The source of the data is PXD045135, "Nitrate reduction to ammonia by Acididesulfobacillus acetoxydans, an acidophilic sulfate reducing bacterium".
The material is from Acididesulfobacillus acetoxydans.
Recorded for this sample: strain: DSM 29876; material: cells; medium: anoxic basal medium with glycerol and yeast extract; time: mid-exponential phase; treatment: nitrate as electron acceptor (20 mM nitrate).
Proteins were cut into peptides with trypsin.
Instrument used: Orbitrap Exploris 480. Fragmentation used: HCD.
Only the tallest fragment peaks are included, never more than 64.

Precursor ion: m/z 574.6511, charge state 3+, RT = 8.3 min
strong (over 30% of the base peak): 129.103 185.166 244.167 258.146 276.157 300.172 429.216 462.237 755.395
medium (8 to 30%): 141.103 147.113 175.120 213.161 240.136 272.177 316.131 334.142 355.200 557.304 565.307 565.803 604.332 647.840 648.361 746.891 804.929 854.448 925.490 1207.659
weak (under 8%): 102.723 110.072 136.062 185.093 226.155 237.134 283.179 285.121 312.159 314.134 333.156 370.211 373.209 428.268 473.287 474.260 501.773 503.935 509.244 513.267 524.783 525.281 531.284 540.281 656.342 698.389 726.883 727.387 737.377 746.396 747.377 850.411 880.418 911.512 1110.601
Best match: LVGGTSPGKAGTEVHGVR - 99%
Elemental formula: C73H124N24O24; Calculated monoisotopic mass: 1720.9220 Da; Share of listed intensity explained: 33%; Bonds covered: 8 of 17
Explained peaks: 175.120 y1; 854.448 y8; 925.490 y9; 1110.601 y11; 1207.659 y12; 604.332 y12++; 726.883 y15++; 755.395 y16++; 503.935 y16+++; 804.929 y17++; 213.161 b2; 746.396 y16-H2O++; 185.166 a2; 283.179 int(PGK); 370.211 int(SPGK); 110.072 imm(H); 727.387 y15++ M+1